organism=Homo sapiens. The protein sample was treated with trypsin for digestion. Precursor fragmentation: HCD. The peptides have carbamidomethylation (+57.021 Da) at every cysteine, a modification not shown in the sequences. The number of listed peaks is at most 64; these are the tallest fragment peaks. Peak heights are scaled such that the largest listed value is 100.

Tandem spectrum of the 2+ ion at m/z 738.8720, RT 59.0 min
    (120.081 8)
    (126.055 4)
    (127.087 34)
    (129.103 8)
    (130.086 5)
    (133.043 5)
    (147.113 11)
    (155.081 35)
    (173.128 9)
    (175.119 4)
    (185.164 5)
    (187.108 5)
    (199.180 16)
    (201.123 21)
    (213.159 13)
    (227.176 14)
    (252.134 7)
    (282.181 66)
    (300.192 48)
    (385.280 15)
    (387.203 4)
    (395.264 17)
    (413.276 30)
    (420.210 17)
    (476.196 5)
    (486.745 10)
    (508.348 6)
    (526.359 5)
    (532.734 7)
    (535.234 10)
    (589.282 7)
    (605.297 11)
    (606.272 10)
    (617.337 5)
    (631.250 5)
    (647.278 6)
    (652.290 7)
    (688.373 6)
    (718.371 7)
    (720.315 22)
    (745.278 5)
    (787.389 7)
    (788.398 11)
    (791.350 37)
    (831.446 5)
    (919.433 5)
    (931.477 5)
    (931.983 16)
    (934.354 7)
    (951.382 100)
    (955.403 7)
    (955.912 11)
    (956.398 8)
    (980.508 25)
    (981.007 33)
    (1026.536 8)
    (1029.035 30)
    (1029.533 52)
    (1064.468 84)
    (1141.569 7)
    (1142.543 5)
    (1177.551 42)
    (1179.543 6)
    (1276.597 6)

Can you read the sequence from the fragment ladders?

The precursor has m/z 738.8720 and charge 2+, which gives a neutral mass of 1475.729 Da.

From a start of water plus a proton (19.018), the y ions read from the C-terminal end:
y1 147.113: +128.095 = K
y 420.210: +273.097 = a gap that fits C(+57.02) + L/I, or S + W (order open)
y 535.234: +115.024 = D
y 606.272: +71.038 = A
y 720.315: +114.043 = N
y 791.350: +71.035 = A
y 951.382: +160.032 = C(+57.02)
y 1064.468: +113.086 = L/I
y 1177.551: +113.083 = L/I
Intact peptide (MH+) less the final y ion: 299.19 = a gap of unknown composition

b ladder from the N-terminus, baseline proton = 1.007:
b2 201.123: +200.116 = a gap that fits L/I + S, or T + V (order open)
b3 300.192: +99.069 = V
b4 413.276: +113.084 = L/I
b5 526.359: +113.083 = L/I

Combined: (200.116 Da)VLLCANAD(273.097 Da)K. These steps give only the mass of each gap. Mass does not tell L from I, so L stands for either.

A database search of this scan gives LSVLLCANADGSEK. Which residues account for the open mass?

200.116 = LS (calculated 200.116)
273.097 = GSE (calculated 273.096)
The peptide's calculated mass is 1475.729 Da.

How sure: 99%
Ion assignments: 129.103 is y1-H2O; 130.086 is y1-NH3; 133.043 is immonium C(cam); 147.113 is y1; 173.128 is a2; 185.164 is int(VL-CO); 187.108 is int(SV); 199.180 is int(LL-CO); 201.123 is b2; 213.159 is int(VL); 227.176 is int(LL); 282.181 is b3-H2O; 300.192 is b3; 385.280 is a4; 387.203 is int(LLC); 395.264 is b4-H2O; 413.276 is b4; 420.210 is y4; 476.196 is y9++; 508.348 is b5-H2O; 526.359 is b5; 532.734 is y10++; 535.234 is y5; 589.282 is y11++; 606.272 is y6; 720.315 is y7; 791.350 is y8; 934.354 is y9-NH3; 951.382 is y9; 1064.468 is y10; 1177.551 is y11